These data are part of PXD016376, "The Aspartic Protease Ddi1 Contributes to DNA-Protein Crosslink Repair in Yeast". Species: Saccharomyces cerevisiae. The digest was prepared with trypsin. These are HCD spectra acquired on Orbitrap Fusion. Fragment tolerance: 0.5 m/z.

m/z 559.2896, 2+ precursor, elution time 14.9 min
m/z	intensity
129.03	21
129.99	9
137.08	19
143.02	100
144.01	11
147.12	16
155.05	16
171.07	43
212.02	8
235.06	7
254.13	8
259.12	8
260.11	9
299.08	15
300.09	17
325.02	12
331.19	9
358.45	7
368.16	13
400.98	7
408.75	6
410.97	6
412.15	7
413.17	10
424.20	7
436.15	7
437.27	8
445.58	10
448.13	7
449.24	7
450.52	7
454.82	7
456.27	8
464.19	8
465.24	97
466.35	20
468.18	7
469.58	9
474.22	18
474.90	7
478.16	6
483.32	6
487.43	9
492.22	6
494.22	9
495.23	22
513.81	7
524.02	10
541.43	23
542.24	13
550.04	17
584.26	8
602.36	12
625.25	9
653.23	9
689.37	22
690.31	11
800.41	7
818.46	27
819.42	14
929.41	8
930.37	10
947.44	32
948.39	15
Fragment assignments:
y1-H2O: 137.08
a2: 143.02
y1: 155.05
b2: 171.07
y2: 254.13
b3: 300.09
y3: 368.16
b4-NH3: 412.15
y4-NH3: 448.13
y4: 465.24
y4 13C: 466.35
y8++: 474.22
y5: 602.36
a6: 625.25
b6: 653.23
y6: 689.37
y6 13C: 690.31
y7-H2O: 800.41
y7: 818.46
y7 13C: 819.42
y8-H2O: 929.41
y8-NH3: 930.37
y8: 947.44
y8 13C: 948.39
Sequence: GLEESHPNVK(+8)
Assignment confidence: very strong, 99%
Alternatives: none found
Modified residues: a heavy SILAC label on K10
Chemical formula: C41[13C]6H76N12[15N]2O17
Calculated mass: 1116.5655 Da
Precursor mass error: -0.8 ppm
Share of listed intensity explained: 58%
Taxon: Saccharomyces cerevisiae
Precursor neutral mass: 1116.565 Da